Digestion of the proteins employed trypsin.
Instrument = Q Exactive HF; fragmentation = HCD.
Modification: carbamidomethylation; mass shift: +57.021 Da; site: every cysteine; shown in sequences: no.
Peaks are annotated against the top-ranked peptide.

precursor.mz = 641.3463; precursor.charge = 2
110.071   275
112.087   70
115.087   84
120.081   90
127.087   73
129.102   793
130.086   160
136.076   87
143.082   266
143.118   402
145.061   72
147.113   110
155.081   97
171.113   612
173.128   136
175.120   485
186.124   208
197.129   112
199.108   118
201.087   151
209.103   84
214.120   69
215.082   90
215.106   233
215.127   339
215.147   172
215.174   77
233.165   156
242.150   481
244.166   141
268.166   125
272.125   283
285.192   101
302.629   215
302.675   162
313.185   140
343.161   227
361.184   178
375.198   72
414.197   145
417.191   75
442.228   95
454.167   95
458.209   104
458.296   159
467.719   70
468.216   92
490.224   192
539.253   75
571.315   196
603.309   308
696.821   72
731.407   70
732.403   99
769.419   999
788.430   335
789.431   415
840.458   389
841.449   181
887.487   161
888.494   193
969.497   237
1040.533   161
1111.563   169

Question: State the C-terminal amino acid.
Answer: Arginine (R).

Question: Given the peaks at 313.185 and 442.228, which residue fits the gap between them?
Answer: gap=129.043; residue=glutamate (E); residue mass=129.043

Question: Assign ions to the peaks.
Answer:
ion	m/z
y1	175.12
y3	375.20
y5	571.32
y7	769.42
y8	840.46
y9	969.50
y10	1040.53
y11	1111.56
b2	171.11
b3	242.15
b4	313.19
b5	442.23
a2	143.12
a4	285.19
internal PVA	268.17
internal AAE	272.13
internal AAEA	343.16
imm R-NH3	112.09

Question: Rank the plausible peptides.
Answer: {"AVAAEAPTPVAER": 0.99}

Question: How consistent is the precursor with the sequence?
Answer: +4.4 ppm, based on a calculated m/z of 641.3435.